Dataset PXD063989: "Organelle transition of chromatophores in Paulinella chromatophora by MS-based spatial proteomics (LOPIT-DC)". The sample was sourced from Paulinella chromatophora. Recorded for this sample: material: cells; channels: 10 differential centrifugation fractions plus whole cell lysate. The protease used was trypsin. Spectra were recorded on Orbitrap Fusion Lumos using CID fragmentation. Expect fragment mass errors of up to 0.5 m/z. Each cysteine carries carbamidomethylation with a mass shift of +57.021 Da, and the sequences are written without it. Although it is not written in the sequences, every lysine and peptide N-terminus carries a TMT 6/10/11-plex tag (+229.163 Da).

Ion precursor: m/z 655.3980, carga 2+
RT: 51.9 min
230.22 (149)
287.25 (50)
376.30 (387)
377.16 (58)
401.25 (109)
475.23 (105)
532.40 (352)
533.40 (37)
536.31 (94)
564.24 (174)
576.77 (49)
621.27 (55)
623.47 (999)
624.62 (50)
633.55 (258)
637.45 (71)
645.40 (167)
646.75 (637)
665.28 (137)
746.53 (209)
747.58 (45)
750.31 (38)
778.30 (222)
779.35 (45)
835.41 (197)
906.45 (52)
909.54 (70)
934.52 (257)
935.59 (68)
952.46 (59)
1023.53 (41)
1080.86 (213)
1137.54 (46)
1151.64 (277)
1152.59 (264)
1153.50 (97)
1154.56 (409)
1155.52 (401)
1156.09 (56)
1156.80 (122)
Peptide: GNYTLGVK (firm)
Mods: only the fixed ones; Molecular formula: C54[13C]8H102N12[15N]2O16; Calculated monoisotopic mass: 1308.7807 Da; Precursor mass error: +0.5 ppm; Bond coverage: 7 of 7; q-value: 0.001; Measured neutral mass: 1308.781 Da; Order not shown by the fragments: none
Explained peaks: 287.25 -> b1 | 376.30 -> y1 | 377.16 -> y1 13C | 401.25 -> b2 | 475.23 -> y2 | 532.40 -> y3 | 533.40 -> y3 13C | 536.31 -> a3 | 564.24 -> b3 | 645.40 -> y4 | 646.75 -> precursor-H2O++ | 665.28 -> b4 | 746.53 -> y5 | 747.58 -> y5 13C | 750.31 -> a5 | 778.30 -> b5 | 779.35 -> b5 13C | 835.41 -> b6 | 906.45 -> a7 | 909.54 -> y6 | 934.52 -> b7 | 935.59 -> b7 13C | 1023.53 -> y7